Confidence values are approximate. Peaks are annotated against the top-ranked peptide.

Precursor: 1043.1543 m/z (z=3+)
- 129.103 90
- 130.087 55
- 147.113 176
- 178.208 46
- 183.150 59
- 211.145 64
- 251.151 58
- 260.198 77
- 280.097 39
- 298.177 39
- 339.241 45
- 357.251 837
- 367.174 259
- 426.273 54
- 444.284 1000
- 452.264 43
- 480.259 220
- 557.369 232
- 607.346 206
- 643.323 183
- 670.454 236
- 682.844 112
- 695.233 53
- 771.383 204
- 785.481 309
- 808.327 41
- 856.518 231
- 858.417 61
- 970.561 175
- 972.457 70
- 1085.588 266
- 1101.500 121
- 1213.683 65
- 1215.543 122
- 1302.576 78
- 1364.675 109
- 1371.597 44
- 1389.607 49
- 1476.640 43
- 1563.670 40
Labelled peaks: y1+ +K at 147.11; y2+ +L at 260.20; y3+ +P at 357.25; y4+ +S at 444.28; y5+ +L at 557.37; y6+ +L at 670.45; y7+ +D at 785.48; y8+ +A at 856.52; y9+ +N at 970.56; y10+ +D at 1085.59; y11+ +K at 1213.68; y11++ at 607.35; y12+ +C[+47.9847] at 1364.68; y12++ at 682.84; b3+ +TQH at 367.17; b4+ +L at 480.26; b5+ +Y at 643.32; b6+ +Q at 771.38; b7+ +S at 858.42; b8+ +N at 972.46; b9+ +E at 1101.50; b10+ +N at 1215.54; b11+ +S at 1302.58; b12+ +S at 1389.61; b13+ +S at 1476.64; b14+ +S at 1563.67; y1-H2O+ at 129.10; y1-NH3+ at 130.09; y3-H2O+ at 339.24; y4-H2O+ at 426.27; b12-H2O+ at 1371.60; a4+ at 452.26; internal PL-CO at 183.15; internal PL at 211.15; internal HL at 251.15; internal C[+47.9847]K at 280.10; internal LSP at 298.18
Putative peptide: TQHLYQSNENSSSSSIC[+47.9847]KDNADLLSPLK (confidence 80%)
Measured neutral mass: 3126.441 Da

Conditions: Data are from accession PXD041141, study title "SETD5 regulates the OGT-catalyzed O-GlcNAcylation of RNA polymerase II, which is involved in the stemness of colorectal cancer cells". The sample comes from Homo sapiens. Recorded for this sample: material: cells; genotype: overexpression of Flag-tagged SETD5 and OGT; treatment: Thiamet-G (OGA inhibitor); extract: anti-FLAG immunoprecipitation, SETD5 gel band in-gel tryptic digest. Cleavage enzyme: trypsin. Instrument: Orbitrap Fusion Lumos; fragmentation: HCD.